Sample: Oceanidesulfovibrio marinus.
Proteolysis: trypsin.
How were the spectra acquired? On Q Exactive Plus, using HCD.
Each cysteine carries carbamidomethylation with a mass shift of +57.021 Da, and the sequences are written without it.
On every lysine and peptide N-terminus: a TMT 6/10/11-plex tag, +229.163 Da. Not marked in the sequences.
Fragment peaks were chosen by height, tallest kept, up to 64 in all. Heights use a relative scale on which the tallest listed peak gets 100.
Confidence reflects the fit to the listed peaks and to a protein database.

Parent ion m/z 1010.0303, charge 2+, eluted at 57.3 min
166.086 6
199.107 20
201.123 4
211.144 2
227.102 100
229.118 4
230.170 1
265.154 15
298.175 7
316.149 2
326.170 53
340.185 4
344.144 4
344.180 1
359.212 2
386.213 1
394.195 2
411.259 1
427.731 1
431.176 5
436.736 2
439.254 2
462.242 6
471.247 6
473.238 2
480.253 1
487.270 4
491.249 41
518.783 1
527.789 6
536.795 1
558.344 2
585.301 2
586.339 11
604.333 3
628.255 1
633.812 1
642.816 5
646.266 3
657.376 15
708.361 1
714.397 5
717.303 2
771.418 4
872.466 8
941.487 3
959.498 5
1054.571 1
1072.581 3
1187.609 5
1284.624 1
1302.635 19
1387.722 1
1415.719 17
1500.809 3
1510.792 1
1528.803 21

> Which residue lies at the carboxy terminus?
Phenylalanine [F].

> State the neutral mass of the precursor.
The value is 2018.046 Da, the product of (m/z − 1.00728) and 2.

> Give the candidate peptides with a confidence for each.
EQVAGGTSLDDLLPEVF
Confidence: near certain

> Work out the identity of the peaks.
166.086 y1, 199.107 int(PE-CO), 201.123 int(SL), 211.144 int(LP), 227.102 int(PE), 229.118 int(LD), 230.170 cleaved tag, 265.154 y2, 316.149 int(SLD), 326.170 int(PEV), 340.185 int(LPE), 344.144 int(LDD), 359.212 b1, 394.195 y3, 431.176 int(SLDD), 439.254 int(DLLP), 473.238 y4-H2O, 487.270 b2, 491.249 y4, 558.344 a3, 586.339 b3, 604.333 y5, 657.376 b4, 714.397 b5, 771.418 b6, 872.466 b7, 941.487 b8-H2O, 959.498 b8, 1054.571 b9-H2O, 1072.581 b9, 1187.609 b10, 1284.624 b11-H2O, 1302.635 b11, 1387.722 a12, 1415.719 b12, 1500.809 a13, 1510.792 b13-H2O, 1528.803 b13

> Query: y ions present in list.
y1, y2, y3, y4 and y5.

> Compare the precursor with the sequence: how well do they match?
The theoretical value, m/z 1010.0278, yields a relative error of +2.5 ppm.

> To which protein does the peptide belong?
Protein translocase subunit SecA (secA, A0A6P1ZP92), residues 52 to 68.